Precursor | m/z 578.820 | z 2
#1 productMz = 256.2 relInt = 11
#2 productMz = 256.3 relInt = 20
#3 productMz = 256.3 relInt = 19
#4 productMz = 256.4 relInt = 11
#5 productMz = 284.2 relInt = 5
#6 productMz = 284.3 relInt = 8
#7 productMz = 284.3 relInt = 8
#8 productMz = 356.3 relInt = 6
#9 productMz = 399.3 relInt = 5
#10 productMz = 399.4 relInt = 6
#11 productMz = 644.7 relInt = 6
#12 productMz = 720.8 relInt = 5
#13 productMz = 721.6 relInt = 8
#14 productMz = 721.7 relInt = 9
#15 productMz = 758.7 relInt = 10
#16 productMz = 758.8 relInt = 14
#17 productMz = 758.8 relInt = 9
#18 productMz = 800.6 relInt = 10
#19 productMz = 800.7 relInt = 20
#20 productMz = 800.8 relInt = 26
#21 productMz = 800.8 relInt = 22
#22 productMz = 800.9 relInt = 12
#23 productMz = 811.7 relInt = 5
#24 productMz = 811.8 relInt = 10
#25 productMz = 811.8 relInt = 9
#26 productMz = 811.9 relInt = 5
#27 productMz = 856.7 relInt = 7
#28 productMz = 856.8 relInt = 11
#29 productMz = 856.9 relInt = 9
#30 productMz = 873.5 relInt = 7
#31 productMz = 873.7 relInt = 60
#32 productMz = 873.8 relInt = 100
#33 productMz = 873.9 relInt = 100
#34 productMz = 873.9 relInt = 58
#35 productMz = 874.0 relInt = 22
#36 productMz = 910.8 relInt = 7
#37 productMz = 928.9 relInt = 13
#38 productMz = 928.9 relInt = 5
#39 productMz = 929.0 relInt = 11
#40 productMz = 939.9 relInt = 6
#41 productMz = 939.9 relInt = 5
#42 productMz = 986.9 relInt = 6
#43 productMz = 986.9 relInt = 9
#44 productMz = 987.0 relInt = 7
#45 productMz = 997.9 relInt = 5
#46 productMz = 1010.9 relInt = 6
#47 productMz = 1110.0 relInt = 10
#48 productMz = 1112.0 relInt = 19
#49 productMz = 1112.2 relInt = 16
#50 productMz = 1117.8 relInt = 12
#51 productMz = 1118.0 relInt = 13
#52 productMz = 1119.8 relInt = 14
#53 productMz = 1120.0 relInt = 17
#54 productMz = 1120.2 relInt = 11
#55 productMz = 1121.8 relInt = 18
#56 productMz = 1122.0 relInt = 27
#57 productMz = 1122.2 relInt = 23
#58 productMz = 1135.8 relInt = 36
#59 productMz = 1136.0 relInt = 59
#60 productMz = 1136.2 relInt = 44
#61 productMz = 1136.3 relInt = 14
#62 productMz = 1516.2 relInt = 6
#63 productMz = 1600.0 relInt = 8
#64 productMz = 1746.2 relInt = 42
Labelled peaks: 644.7 [y6], 758.8 [y7 +N], 873.9 [y8 +D], 986.9 [y9 +I], 284.3 [b2 +[Carbamidomethyl]-II], 399.4 [b3 +D], 811.8 [b7], 939.9 [b8 +Q], 1010.9 [b9 +A], 856.8 [y8-NH3], 256.3 [a2]
Best match: [Carbamidomethyl]-IIDNANLQAK [tentative]

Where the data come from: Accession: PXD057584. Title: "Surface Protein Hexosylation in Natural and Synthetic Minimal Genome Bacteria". The study's record names Mycoplasmoides genitalium G37 and Mycoplasma mycoides subsp. capri str. GM12. Experimental condition: strain: JCVI-Syn3A; material: membrane-enriched cell fraction; genotype: synthetic minimal genome; medium: SP4 medium with 3 mg/mL maltose; time: stationary phase; extract: trypsin/Lys-C digest, C18 cleanup. The protein sample was treated with trypsin for digestion. The peptides were measured on LTQ Orbitrap Velos Pro. Fragments were measured at unit resolution, so match them within 0.5 m/z.